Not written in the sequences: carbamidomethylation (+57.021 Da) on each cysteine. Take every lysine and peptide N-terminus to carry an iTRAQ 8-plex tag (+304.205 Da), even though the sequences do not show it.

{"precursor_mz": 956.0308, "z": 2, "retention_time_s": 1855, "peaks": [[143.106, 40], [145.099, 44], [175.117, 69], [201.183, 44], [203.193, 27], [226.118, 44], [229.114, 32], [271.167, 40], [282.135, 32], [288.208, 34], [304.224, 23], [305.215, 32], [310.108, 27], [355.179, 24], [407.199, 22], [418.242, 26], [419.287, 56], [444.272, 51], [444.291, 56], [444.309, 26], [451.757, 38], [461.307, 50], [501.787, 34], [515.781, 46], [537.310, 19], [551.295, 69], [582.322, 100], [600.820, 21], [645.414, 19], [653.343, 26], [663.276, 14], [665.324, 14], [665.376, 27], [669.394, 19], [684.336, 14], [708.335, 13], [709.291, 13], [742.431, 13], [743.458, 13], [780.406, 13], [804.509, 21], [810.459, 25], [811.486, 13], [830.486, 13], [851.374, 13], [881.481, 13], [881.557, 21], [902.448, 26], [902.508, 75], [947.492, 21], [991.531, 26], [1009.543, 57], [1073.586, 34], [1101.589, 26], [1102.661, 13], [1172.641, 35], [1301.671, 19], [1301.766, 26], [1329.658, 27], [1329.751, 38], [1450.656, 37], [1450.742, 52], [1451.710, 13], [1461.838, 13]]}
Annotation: 902.508 is b5, 175.117 is y1, 551.295 is b7 2+, 1009.543 is y8, 1450.742 is y12, 461.307 is b1, 515.781 is b6 2+, 288.208 is y2, 418.242 is y3-NH3, 991.531 is y8-H2O, 1101.589 is b7, 810.459 is y6, 947.492 is precursor-NH3 2+, 669.394 is b3-NH3, 881.481 is y7
Possible identities:
1) RPQTDQAVEFFIR (almost certain, 99%)
Theoretical neutral mass: 1910.0317 Da | Error: +8.0 ppm | Share of listed intensity explained: 31% | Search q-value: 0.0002 | Organism: Rattus norvegicus | Order not shown by the fragments: P2-D5, V8-F11

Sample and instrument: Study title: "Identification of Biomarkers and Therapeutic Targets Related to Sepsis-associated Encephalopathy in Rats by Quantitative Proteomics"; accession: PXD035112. Source species: Rattus norvegicus. Sample conditions: strain: Sprague-Dawley; material: whole brain tissue; time: 24 h after surgery; mixed groups: cecal ligation and puncture sepsis and sham surgery. Enzymatic digestion was performed using trypsin. For these measurements the instrument was TripleTOF 5600.